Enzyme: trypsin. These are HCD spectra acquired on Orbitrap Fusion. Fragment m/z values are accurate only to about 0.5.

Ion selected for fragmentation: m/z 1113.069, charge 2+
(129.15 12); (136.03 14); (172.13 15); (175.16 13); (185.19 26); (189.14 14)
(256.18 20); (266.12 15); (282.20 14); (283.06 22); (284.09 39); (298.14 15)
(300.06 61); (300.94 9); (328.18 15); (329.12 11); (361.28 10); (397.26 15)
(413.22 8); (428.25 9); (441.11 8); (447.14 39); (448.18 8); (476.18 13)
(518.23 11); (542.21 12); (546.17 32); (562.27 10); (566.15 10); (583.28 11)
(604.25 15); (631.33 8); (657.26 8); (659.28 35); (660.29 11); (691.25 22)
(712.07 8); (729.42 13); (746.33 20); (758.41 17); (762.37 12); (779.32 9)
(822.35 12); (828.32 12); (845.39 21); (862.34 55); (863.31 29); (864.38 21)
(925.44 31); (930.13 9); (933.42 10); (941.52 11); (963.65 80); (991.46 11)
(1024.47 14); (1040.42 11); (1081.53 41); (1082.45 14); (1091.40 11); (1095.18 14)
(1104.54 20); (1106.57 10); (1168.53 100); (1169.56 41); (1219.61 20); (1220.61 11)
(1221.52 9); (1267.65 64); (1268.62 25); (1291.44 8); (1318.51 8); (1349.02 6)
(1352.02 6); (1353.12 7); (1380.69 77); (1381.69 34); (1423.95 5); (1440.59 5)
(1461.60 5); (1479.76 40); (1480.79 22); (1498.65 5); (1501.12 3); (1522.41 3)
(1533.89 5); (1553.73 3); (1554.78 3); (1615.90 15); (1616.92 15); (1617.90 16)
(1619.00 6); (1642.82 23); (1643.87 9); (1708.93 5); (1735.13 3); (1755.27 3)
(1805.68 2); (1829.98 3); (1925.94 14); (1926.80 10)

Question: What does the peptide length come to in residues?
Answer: Its length is 20 residues.

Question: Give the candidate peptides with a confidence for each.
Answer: NGQPWYVLVSGVYASKEEAK - high

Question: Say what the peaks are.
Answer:
ion	m/z
y11	1168.53
y17++	963.65
y13	1380.69
y12	1267.65
b3	300.06
y10	1081.53
y11 isotope	1169.56
y14	1479.76
y13 isotope	1381.69
y8	925.44
y12 isotope	1268.62
y15	1642.82
y6	691.25
b3-NH3	283.06
y14 isotope	1480.79
b7	845.39
b6	746.33
b2	172.13
y5	604.25
b4	397.26
b3-H2O	282.20
y17	1925.94
y10 isotope	1082.45
imm. Y	136.03
y9	1024.47
y4	476.18
y15++	822.35
b7-NH3	828.32
y1-H2O	129.15
y7	762.37
b8-NH3	941.52
b5	583.28
b9-NH3	1040.42
b5-NH3	566.15
y17 isotope	1926.80
y15 isotope	1643.87

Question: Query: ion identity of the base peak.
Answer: m/z 1168.53: y11, the last 11 residues (SGVYASKEEAK), charge 1+.

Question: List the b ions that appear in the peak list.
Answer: b2, b3, b4, b5, b6 and b7.